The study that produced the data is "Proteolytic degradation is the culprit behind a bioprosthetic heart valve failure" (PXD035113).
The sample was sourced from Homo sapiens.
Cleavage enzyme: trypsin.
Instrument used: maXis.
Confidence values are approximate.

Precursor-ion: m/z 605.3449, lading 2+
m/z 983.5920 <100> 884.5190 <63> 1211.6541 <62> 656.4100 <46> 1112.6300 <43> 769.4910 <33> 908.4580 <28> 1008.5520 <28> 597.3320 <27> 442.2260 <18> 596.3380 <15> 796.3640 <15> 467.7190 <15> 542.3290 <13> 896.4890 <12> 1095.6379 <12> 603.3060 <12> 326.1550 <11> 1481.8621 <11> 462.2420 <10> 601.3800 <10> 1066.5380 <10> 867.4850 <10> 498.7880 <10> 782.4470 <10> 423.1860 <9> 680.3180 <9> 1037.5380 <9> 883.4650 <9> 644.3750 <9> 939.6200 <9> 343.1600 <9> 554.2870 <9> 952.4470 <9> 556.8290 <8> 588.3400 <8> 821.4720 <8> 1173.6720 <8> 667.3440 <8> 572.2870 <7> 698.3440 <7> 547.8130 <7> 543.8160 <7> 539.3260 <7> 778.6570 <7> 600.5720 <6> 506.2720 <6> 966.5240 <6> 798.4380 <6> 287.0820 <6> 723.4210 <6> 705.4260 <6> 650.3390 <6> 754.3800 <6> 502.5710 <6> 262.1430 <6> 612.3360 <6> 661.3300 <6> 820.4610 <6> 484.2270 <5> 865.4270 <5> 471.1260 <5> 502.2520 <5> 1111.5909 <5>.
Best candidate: PEVDLNLKGPK
Reliability: 99%
PTMs: none
Elemental formula: C54H92N14O17
Error: -1.0 ppm
Explained intensity: 39%
Bond coverage: 6 of 10
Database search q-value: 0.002
Termini: one end was not made by the enzyme
Order not fixed by the main ion series: N6-G9, P10-K11
Fragment assignments: y9 (983.5920) | y8 (884.5190) | y6 (656.4100) | y10 (1112.6300) | y7 (769.4910) | p-H2O++ (596.3380) | y8-NH3 (867.4850) | b4-H2O (423.1860) | internal DLN (343.1600) | b5 (554.2870) | y10-H2O++ (547.8130) | b9 (966.5240)